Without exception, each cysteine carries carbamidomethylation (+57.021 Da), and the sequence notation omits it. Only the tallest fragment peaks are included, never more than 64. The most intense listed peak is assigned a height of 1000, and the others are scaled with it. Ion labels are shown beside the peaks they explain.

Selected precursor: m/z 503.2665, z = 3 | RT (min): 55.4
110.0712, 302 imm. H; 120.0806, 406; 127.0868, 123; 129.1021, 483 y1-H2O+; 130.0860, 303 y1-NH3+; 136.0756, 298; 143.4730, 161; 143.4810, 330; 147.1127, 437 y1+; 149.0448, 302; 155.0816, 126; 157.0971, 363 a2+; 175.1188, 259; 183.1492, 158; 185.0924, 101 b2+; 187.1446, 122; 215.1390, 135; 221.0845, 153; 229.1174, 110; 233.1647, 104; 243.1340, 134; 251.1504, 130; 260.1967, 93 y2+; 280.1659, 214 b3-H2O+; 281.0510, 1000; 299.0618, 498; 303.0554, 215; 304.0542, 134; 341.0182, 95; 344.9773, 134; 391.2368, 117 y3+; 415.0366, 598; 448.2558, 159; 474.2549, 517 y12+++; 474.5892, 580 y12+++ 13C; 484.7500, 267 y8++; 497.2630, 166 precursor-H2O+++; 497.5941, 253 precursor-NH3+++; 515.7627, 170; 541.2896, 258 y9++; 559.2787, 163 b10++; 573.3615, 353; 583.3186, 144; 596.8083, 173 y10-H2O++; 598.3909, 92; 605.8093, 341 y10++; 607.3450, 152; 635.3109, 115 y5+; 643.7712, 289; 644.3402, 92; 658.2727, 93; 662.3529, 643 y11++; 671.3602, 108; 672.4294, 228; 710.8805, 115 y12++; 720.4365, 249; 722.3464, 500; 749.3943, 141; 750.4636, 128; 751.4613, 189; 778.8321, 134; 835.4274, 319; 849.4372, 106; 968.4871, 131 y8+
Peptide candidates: {"SPLEIHT[-18.0106]IEDMIK": "55%"}
Measured neutral mass: 1506.778 Da

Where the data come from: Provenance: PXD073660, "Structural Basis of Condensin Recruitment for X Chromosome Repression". Species of origin: Caenorhabditis elegans. Sample conditions: treatment: BS3 cross-linking; dose: 0.5 mM BS3; extract: in-gel trypsin digest of cross-linked bands. Proteins were digested with trypsin. Analysis was carried out on Orbitrap Ascend.